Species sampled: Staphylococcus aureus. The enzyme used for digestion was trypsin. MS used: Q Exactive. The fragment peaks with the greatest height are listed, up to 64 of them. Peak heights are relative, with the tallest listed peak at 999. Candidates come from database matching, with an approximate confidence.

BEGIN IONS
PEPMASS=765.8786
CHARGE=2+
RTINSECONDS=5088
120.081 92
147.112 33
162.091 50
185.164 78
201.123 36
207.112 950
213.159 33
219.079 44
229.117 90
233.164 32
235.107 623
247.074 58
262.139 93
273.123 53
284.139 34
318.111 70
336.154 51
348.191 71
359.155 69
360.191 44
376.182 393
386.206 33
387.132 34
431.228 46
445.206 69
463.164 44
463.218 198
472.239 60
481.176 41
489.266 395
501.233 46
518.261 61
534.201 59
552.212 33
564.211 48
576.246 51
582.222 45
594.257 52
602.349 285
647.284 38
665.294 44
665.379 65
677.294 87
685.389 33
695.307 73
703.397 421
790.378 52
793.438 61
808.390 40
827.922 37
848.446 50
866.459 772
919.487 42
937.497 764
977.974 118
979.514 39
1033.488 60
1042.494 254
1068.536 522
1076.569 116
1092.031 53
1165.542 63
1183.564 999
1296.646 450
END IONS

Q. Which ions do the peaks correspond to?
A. 1183.56 y10; 207.11 a2; 866.46 y7; 937.50 y8; 235.11 b2; 1068.54 y9; 1296.65 y11; 703.40 y6; 489.27 y4; 376.18 y3; 602.35 y5; 1042.49 b9; 463.22 b4; 262.14 y2; 120.08 Imm-F; 229.12 internal ID; 348.19 b3; 318.11 internal DMA; 359.16 y3-17; 445.21 b4-18; 1165.54 y10-18; 472.24 y4-17; 247.07 internal DM; 594.26 b5; 576.25 b5-18; 336.15 internal AYT; 848.45 y7-18; 665.29 b6; 219.08 internal DM-28; 919.49 y8-18; 481.18 internal DMAY; 647.28 b6-18; 201.12 internal ID-28; 147.11 y1; 685.39 y6-18

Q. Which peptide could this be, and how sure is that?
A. SFIDMAYTLLNDK [confident]

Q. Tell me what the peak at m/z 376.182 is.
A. m/z 376.182 is identified as y3, representing the last 3 residues (NDK), charge 1+.

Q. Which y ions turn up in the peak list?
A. y1, y2, y3, y4, y5, y6, y7, y8, y9, y10 and y11.

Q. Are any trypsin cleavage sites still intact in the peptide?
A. Zero missed sites.